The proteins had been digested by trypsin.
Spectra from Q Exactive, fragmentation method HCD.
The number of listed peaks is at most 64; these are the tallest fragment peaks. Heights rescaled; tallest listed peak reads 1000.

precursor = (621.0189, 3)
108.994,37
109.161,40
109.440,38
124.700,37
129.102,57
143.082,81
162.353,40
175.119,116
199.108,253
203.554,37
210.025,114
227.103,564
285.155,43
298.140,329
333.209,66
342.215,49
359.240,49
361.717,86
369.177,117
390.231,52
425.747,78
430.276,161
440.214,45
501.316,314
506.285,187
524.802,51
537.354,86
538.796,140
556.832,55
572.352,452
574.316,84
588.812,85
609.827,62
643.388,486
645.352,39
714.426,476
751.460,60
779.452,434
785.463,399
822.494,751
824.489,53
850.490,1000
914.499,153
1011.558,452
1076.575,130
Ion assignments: 143.082 [internal AA]; 175.119 [y1]; 199.108 [internal PE-CO]; 227.103 [internal PE]; 285.155 [internal VAGG]; 298.140 [internal APE]; 333.209 [b7++]; 342.215 [y3-NH3]; 359.240 [y3]; 361.717 [b8++]; 369.177 [internal APEA]; 390.231 [b9++]; 425.747 [b10++]; 430.276 [y4]; 440.214 [internal PEAAA]; 501.316 [y5]; 506.285 [y11++]; 537.354 [b5]; 538.796 [b12++]; 572.352 [y6]; 574.316 [b13++]; 609.827 [b14++]; 643.388 [y7]; 645.352 [b15++]; 714.426 [y8]; 751.460 [a9]; 779.452 [b9]; 785.463 [y9]; 822.494 [a10]; 850.490 [b10]; 914.499 [y10]; 1011.558 [y11]; 1076.575 [b12]
Proposed peptide: RPALVAGGGAPEAAAAAALAR
Posterior probability: 99%
Other possibilities: none
Modified residues: none
Elemental formula: C80H137N27O24
Error: +1.0 ppm
Backbone bonds with an ion: 14 of 20
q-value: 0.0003
Measured neutral mass: 1860.035 Da
Residues whose order the peaks leave open: R1-V5, A6-G7, L19-A20